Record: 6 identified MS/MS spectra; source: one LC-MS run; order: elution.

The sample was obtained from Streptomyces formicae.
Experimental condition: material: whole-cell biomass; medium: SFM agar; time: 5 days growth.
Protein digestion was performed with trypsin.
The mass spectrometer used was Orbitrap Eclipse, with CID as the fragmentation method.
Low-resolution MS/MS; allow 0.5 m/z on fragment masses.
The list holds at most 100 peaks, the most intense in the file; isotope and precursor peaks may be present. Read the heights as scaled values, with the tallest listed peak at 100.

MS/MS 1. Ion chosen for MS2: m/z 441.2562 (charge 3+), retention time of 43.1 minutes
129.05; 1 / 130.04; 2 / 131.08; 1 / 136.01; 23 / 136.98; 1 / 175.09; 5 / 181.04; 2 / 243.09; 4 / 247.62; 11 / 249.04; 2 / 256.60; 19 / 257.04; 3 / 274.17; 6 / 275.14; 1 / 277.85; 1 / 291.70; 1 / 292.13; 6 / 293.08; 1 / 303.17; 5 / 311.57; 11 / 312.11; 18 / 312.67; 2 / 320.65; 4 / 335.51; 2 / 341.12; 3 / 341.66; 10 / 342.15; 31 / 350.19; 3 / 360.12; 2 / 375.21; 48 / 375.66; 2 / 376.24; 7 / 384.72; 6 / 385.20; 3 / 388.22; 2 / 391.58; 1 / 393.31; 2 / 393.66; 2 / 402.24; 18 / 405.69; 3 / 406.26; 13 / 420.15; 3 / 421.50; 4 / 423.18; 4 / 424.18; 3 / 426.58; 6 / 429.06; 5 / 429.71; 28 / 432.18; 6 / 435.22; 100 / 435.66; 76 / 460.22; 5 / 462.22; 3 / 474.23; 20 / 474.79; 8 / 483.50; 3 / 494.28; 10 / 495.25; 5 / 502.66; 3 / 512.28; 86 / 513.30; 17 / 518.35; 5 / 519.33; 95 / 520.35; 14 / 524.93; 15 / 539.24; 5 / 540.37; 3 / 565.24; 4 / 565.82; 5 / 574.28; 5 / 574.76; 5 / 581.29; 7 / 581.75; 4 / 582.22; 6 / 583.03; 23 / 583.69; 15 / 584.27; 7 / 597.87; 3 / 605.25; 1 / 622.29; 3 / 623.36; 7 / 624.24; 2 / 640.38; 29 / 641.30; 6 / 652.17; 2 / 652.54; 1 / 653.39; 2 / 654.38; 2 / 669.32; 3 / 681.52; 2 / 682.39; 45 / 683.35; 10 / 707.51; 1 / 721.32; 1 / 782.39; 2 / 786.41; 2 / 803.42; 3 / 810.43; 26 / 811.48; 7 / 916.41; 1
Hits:
- (tmtpro)-TLYQHTVR: confident, 99%
Molecular formula: C53[13C]7H97N15[15N]2O16
Bond coverage: 7 of 7
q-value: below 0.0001
Assigned peaks:
- 136.01: immonium Y
- 175.09: y1
- 247.62: y4-H2O^2+
- 256.60: y4^2+
- 274.17: y2
- 312.11: y5-NH3^2+ or y5-H2O^2+
- 320.65: y5^2+
- 341.66: b3^2+
- 375.21: y3
- 402.24: y6^2+
- 405.69: b4^2+
- 406.26: b1
- 435.22: p-H2O^3+
- 474.23: b5^2+
- 494.28: y4-H2O
- 512.28: y4
- 513.30: y4 isotope
- 519.33: b2
- 520.35: b2 isotope
- 524.93: b6^2+
- 574.28: b7^2+
- 640.38: y5
- 641.30: y5 isotope
- 682.39: b3
- 683.35: b3 isotope
- 803.42: y6
- 810.43: b4
- 811.48: b4 isotope

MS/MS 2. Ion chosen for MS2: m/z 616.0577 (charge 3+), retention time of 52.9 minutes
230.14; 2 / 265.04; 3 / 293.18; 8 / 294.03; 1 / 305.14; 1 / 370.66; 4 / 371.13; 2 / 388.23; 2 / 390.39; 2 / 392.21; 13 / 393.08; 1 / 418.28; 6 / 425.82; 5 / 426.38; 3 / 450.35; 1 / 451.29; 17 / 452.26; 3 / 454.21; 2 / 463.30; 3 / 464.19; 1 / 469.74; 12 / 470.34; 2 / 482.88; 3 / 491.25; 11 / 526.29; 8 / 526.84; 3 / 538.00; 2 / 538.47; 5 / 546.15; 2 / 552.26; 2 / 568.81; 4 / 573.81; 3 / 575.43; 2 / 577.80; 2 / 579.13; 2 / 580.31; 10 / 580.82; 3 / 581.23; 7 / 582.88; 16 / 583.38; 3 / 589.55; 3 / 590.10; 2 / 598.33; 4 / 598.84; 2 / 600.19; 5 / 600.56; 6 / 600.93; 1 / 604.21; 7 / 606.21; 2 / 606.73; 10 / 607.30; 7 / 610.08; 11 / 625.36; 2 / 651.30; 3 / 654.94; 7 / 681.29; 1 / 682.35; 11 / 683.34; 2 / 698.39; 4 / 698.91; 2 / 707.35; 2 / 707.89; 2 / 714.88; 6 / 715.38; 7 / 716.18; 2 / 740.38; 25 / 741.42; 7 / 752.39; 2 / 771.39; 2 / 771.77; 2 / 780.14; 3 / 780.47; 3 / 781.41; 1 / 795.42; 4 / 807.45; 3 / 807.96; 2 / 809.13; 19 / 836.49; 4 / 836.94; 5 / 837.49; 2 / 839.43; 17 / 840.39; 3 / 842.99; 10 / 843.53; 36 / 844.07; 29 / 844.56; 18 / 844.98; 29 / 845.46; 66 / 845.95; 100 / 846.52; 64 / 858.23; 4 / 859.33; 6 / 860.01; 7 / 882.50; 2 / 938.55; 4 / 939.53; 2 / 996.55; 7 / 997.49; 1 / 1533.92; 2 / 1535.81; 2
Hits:
- (tmtpro)-LK(tmtpro)GGSLGSSK(tmtpro): probable, 90%
Molecular formula: C63[13C]21H147N15[15N]6O23
Bond coverage: 8 of 9
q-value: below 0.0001
Assigned peaks:
- 390.39: a1
- 418.28: b1
- 425.82: b2^2+
- 451.29: y1
- 452.26: y1 isotope
- 482.88: b4^2+
- 526.29: b5^2+
- 538.47: y2
- 582.88: b6^2+
- 607.30: y3-H2O
- 610.08: p-H2O^3+
- 625.36: y3
- 654.94: b8^2+
- 682.35: y4
- 683.34: y4 isotope
- 698.39: b9^2+
- 714.88: y9^2+
- 795.42: y5
- 882.50: y6
- 996.55: y8
- 997.49: y8 isotope

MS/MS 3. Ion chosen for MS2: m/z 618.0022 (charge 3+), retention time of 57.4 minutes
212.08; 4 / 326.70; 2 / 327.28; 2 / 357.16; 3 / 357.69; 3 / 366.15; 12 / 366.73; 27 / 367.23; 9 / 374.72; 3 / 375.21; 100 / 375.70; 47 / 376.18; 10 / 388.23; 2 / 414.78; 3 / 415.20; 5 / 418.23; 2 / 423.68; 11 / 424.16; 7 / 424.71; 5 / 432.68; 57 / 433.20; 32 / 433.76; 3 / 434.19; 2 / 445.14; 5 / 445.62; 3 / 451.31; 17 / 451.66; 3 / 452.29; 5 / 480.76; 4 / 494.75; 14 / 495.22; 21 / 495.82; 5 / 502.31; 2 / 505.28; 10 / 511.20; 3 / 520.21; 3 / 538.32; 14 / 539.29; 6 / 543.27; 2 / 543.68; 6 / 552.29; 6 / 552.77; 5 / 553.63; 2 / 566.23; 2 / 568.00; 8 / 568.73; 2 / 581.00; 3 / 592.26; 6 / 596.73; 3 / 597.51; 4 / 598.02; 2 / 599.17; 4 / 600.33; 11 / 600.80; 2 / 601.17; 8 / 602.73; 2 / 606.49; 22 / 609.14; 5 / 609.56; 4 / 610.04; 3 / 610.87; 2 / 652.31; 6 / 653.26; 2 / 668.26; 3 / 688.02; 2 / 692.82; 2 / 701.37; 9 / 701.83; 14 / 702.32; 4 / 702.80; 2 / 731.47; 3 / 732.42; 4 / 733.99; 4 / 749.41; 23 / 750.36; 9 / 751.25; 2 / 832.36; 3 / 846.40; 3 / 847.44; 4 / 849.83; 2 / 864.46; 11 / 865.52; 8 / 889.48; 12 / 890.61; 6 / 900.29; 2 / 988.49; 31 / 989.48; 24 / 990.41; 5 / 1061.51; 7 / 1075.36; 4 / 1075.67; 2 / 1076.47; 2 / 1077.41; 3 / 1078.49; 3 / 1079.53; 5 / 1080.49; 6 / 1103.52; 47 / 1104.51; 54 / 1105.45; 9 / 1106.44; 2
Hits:
- (tmtpro)-LSPDDGVDPNSK(tmtpro): confident, 99%
Molecular formula: C67[13C]14H132N16[15N]4O28
Bond coverage: 9 of 11
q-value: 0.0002
Assigned peaks:
- 375.21: y4^2+
- 418.23: b1
- 432.68: y5^2+
- 451.31: y1
- 495.22: b7^2+
- 505.28: b2
- 538.32: y2
- 539.29: y2 isotope
- 552.29: b8^2+
- 652.31: y3
- 653.26: y3 isotope
- 701.83: b11^2+
- 732.42: y4-NH3
- 749.41: y4
- 750.36: y4 isotope
- 832.36: b5
- 846.40: y5-H2O
- 847.44: y5-NH3
- 864.46: y5
- 865.52: y5 isotope
- 889.48: b6
- 890.61: b6 isotope
- 988.49: b7
- 989.48: b7 isotope
- 1103.52: b8

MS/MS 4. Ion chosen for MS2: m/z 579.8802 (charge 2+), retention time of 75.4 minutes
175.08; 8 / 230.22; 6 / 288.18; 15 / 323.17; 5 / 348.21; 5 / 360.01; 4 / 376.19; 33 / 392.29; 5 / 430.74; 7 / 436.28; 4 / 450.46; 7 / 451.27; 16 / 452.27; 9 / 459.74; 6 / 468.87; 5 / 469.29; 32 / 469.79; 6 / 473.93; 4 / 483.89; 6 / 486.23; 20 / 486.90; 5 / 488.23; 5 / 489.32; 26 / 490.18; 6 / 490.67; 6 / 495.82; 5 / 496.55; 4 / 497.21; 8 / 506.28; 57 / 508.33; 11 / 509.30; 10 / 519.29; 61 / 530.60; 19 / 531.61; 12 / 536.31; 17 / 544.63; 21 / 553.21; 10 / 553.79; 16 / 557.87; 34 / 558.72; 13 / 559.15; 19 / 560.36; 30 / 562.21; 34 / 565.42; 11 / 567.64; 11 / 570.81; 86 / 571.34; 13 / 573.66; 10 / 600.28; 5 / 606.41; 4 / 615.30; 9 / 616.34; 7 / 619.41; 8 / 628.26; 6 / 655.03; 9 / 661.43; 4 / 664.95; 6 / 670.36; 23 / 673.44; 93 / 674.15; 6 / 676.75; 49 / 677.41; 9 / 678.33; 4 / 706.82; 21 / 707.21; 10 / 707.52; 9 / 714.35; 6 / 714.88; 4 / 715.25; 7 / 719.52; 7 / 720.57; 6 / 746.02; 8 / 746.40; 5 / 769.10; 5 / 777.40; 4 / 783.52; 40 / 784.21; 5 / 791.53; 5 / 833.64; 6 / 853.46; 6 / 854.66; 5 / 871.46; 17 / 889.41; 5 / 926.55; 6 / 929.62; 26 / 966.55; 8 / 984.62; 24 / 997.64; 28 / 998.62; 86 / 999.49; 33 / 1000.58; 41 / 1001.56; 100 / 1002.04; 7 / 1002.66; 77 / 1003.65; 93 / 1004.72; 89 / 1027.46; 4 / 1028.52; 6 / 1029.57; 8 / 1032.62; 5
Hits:
- (tmtpro)-ALALPTLR: confident, 99%
Molecular formula: C47[13C]7H96N12[15N]2O13
Bond coverage: 6 of 7
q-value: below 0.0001
Assigned peaks:
- 175.08: y1
- 288.18: y2
- 348.21: a1
- 376.19: b1
- 392.29: y7^2+
- 486.23: y4
- 489.32: b2
- 490.18: b2 isotope
- 560.36: b3
- 570.81: p-H2O^2+
- 670.36: y6
- 673.44: b4
- 783.52: y7
- 853.46: b6-H2O
- 871.46: b6
- 966.55: b7-H2O
- 984.62: b7

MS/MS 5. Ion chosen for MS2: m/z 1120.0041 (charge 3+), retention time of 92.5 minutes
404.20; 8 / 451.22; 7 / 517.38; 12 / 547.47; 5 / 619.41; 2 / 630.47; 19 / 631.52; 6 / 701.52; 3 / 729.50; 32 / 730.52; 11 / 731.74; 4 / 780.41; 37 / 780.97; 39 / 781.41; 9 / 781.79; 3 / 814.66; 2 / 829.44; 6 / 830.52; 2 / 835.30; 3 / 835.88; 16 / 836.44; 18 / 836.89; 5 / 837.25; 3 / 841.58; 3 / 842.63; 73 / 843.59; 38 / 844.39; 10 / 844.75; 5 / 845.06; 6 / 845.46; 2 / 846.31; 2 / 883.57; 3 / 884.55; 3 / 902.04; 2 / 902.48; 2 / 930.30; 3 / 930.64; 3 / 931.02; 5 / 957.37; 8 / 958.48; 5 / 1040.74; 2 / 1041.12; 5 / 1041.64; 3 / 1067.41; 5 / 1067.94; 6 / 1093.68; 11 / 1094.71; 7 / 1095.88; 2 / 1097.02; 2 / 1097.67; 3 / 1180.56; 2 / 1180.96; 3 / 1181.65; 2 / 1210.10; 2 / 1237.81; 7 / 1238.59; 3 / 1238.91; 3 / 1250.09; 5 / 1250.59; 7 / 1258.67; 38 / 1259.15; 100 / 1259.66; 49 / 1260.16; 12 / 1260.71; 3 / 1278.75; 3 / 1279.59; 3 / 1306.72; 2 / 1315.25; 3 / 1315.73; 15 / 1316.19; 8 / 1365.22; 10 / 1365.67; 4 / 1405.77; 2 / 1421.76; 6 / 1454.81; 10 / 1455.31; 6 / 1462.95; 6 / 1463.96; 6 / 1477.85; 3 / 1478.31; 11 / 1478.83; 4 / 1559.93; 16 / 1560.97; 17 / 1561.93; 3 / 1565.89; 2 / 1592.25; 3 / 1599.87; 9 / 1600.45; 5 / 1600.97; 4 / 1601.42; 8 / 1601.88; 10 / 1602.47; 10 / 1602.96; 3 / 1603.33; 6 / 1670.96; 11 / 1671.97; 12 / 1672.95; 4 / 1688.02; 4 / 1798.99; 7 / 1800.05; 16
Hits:
- (tmtpro)-VLIVIPPELGYGDQPPQGSPIK(tmtpro)K(tmtpro): confident, 99%
Molecular formula: C138[13C]21H260N30[15N]6O41
Bond coverage: 17 of 22
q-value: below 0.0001
Assigned peaks:
- 404.20: b1
- 451.22: y1
- 517.38: b2
- 619.41: y6^2+
- 630.47: b3
- 631.52: b3 isotope
- 701.52: a4
- 729.50: b4
- 730.52: b4 isotope
- 780.97: y9^2+
- 836.44: b13^2+
- 842.63: b5
- 843.59: b5 isotope
- 883.57: y2
- 902.04: y11^2+
- 930.64: y12^2+
- 1040.74: y14^2+
- 1093.68: y4
- 1094.71: y4 isotope
- 1181.65: b20^2+
- 1210.10: y17^2+
- 1237.81: y6
- 1259.15: y18^2+
- 1278.75: b9
- 1315.73: y19^2+
- 1365.22: y20^2+
- 1454.81: b22^2+
- 1462.95: y8
- 1463.96: y8 isotope
- 1478.31: y22^2+
- 1559.93: y9
- 1560.97: y9 isotope
- 1670.96: b13
- 1671.97: b13 isotope
- 1688.02: y10
- 1798.99: b14

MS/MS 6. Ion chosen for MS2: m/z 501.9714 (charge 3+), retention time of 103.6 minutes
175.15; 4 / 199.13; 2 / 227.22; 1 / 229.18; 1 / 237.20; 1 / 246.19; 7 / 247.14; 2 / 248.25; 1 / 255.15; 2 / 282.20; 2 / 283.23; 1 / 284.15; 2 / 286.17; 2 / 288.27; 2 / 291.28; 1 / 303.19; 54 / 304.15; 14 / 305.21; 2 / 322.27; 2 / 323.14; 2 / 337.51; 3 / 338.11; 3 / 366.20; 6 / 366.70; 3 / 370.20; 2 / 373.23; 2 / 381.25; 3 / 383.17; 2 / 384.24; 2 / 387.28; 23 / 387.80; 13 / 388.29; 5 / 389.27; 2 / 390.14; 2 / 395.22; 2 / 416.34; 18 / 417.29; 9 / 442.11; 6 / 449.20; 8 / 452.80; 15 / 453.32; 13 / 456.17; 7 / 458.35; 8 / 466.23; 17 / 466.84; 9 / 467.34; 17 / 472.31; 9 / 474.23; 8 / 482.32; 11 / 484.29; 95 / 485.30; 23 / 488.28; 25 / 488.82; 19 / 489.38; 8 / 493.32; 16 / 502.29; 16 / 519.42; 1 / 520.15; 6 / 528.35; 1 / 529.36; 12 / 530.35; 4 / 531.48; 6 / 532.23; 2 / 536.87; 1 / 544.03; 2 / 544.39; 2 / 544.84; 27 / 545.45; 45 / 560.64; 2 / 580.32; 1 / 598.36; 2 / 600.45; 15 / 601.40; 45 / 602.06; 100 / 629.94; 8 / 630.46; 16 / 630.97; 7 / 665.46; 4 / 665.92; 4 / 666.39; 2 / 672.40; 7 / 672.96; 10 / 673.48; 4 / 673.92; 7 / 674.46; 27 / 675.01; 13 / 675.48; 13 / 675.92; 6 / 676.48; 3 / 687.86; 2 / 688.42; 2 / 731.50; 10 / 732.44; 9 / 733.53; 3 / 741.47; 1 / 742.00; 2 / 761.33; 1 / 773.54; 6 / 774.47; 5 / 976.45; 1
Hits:
- (tmtpro)-IAANVMALLGAR: probable, 90%
Molecular formula: C60[13C]7H119N17[15N]2O17S
Bond coverage: 8 of 11
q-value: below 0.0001
Assigned peaks:
- 175.15: y1
- 246.19: y2
- 303.19: y3
- 366.20: y7^2+
- 387.28: b5^2+
- 416.34: y4
- 452.80: b6^2+
- 488.28: b7^2+
- 529.36: y5
- 530.35: y5 isotope
- 544.84: b8^2+
- 600.45: y6
- 601.40: b9^2+
- 629.94: b10^2+
- 665.46: b11^2+
- 674.46: b4
- 731.50: y7
- 773.54: b5